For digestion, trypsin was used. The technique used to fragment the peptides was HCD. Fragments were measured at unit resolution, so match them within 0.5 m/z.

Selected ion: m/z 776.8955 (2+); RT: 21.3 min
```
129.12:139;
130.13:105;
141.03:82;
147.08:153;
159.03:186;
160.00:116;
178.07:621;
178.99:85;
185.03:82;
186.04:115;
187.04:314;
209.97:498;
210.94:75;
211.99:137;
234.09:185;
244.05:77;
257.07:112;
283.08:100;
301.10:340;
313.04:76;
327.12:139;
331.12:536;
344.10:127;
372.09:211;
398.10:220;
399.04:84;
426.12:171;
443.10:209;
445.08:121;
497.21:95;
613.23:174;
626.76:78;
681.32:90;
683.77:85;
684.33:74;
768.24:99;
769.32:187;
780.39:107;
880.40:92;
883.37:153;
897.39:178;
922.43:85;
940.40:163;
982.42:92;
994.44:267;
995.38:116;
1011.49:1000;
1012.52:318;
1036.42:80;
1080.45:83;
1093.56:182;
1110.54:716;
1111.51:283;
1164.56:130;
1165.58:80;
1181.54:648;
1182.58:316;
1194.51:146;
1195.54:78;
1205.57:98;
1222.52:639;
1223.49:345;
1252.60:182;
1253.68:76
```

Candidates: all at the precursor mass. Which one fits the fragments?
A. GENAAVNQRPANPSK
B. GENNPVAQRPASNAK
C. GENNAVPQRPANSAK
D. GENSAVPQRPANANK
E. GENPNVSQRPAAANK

Chosen: A (GENAAVNQRPANPSK). Matched ions (b and y): 19 for A, 7 for B, 7 for C, 9 for D and 8 for E.

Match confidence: 0.99
Interpreted peaks: {"129.12": "y1-H2O", "147.08": "y1", "159.03": "a2", "187.04": "b2", "234.09": "y2", "283.08": "b3-H2O", "301.10": "b3", "313.04": "y3-H2O", "331.12": "y3", "344.10": "a4", "372.09": "b4", "426.12": "b5-NH3", "443.10": "b5", "445.08": "y4", "613.23": "y6", "626.76": "y12++", "683.77": "y13++", "769.32": "y7", "880.40": "y8-NH3", "897.39": "y8", "922.43": "b9-H2O", "940.40": "b9", "994.44": "y9-NH3", "995.38": "y9-NH3 13C", "1011.49": "y9", "1012.52": "y9 13C", "1080.45": "a11", "1093.56": "y10-NH3", "1110.54": "y10", "1111.51": "y10 13C", "1164.56": "y11-NH3", "1165.58": "y11-NH3 13C", "1181.54": "y11", "1182.58": "y11 13C", "1194.51": "a12", "1205.57": "b12-NH3", "1222.52": "b12", "1223.49": "b12 13C", "1252.60": "y12", "1253.68": "y12 13C"}